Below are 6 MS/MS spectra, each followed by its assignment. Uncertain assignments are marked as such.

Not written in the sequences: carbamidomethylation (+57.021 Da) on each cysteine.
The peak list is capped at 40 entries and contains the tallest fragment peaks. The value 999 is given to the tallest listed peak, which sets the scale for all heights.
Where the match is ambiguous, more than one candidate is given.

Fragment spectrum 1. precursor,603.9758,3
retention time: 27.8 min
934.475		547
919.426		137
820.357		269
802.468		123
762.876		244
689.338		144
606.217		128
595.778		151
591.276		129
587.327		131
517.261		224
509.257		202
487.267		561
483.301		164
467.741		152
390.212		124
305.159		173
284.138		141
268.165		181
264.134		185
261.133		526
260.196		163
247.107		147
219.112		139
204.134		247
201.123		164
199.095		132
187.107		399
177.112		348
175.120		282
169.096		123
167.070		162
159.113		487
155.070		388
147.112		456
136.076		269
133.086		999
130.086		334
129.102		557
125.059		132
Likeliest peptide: unassigned

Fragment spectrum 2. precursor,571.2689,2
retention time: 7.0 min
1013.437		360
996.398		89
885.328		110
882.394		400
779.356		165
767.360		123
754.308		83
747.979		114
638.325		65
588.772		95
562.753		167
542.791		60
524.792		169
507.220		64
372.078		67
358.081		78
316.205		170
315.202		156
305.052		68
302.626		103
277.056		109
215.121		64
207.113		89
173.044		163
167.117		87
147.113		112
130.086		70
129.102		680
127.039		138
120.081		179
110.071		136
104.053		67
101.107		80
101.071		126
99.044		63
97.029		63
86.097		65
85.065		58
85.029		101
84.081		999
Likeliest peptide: KMDEVANQGK plus a sodium ion in place of a proton (+21.982 Da), site not determined
Probability correct: 40%
Fragment annotation: 147.113 (y1), 767.360 (y7), 882.394 (y8), 1013.437 (y9), 507.220 (y9++), 129.102 (y1-H2O), 130.086 (y1-NH3), 101.107 (a1), 562.753 (prec-NH3++), 84.081 (imm. K-NH3), 101.071 (imm. Q), 104.053 (imm. M)

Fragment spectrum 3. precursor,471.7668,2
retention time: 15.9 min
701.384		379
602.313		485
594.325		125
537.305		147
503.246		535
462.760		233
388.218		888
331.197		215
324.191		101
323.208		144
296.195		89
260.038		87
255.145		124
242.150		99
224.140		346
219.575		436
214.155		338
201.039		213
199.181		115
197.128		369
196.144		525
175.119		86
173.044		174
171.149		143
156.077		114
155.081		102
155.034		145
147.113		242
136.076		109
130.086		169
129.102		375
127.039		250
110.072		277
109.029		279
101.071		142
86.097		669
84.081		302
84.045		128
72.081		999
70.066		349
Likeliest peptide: QLVVDGPSK
Probability correct: 99%
Fragment annotation: 147.113 (y1), 331.197 (y3), 388.218 (y4), 503.246 (y5), 602.313 (y6), 701.384 (y7), 242.150 (b2), 129.102 (y1-H2O), 130.086 (y1-NH3), 224.140 (b2-H2O), 323.208 (b3-H2O), 324.191 (b3-NH3), 537.305 (b5-H2O), 594.325 (b6-H2O), 101.071 (a1), 214.155 (a2), 462.760 (prec-H2O++), 155.081 (int. GP), 70.066 (imm. P), 72.081 (imm. V), 84.045 (imm. Q-NH3), 84.081 (imm. K-NH3), 86.097 (imm. L/I)

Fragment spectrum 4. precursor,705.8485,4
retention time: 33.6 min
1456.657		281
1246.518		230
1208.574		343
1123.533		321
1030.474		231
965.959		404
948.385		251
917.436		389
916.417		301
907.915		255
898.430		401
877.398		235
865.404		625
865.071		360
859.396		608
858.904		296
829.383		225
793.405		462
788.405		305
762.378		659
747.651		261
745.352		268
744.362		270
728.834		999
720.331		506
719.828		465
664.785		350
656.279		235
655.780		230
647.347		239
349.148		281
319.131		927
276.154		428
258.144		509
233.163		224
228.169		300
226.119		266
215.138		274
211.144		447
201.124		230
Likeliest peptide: KVGYQADKVDFIPISGFEGDNLIEK and a calcium ion in place of two protons (+37.947 Da), position not fixed by the fragments
Probability correct: 40%
Fragment annotation: 276.154 (y2), 788.405 (y7), 1246.518 (y11), 1456.657 (y13), 728.834 (y13++), 858.904 (y15++), 916.417 (y16++), 965.959 (y17++), 865.071 (y23+++), 228.169 (b2), 647.347 (b6), 762.378 (b7), 258.144 (y2-H2O), 719.828 (y13-H2O++), 907.915 (y16-NH3++), 211.144 (b2-NH3), 744.362 (b7-H2O), 745.352 (b7-NH3), 201.124 (int. IS), 349.148 (int. GYQ), 720.331 (y13-H2O++ isotope), 865.404 (y23+++ isotope)

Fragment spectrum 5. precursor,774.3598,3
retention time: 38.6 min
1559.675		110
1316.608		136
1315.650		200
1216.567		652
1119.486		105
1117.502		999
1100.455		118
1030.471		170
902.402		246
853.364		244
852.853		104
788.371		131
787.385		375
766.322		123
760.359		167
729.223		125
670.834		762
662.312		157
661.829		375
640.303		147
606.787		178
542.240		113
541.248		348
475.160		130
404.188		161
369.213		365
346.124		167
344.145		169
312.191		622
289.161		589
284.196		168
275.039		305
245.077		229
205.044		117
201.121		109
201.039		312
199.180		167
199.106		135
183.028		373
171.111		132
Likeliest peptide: [+27.9949]-GILGYTEDEVVSQDFVHDNR
Probability correct: 90%
Fragment annotation: 289.161 (y2), 404.188 (y3), 541.248 (y4), 787.385 (y6), 902.402 (y7), 1030.471 (y8), 1117.502 (y9), 1216.567 (y10), 1315.650 (y11), 199.106 (b2), 312.191 (b3), 369.213 (b4), 171.111 (a2), 284.196 (a3), 245.077 (int. ED), 344.145 (int. DEV), 346.124 (int. TED)

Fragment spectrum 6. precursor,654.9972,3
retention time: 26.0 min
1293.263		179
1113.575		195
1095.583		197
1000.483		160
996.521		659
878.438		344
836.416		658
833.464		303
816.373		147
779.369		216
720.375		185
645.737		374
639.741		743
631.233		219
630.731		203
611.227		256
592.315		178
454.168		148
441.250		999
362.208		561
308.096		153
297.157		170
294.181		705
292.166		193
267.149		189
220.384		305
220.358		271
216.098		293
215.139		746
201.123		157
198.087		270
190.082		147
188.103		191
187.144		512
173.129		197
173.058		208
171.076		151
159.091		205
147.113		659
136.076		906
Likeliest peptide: YKPSCTILALSASDSTVK + a sodium ion in place of a proton (+21.982 Da) (site open)
Probability correct: 40%
Fragment annotation: 147.113 (y1), 816.373 (y8), 1113.575 (y11), 836.416 (y16++), 292.166 (b2), 779.369 (y15-NH3++), 136.076 (imm. Y)

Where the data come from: Sample origin: Plasmodium falciparum 3D7. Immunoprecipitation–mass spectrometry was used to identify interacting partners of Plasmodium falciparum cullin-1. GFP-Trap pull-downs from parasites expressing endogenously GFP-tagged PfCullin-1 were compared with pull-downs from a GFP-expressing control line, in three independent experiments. The sample: material: parasite lysate (asexual erythrocytic stages); genotype: GFP-expressing control; treatment: GFP-Trap immunoprecipitation; time: asynchronous culture; medium: RPMI 1640-albumax with human erythrocytes; extract: GFP-Trap eluate, in-gel tryptic digest. The digesting enzyme was trypsin. Measured on Q Exactive HF (HCD).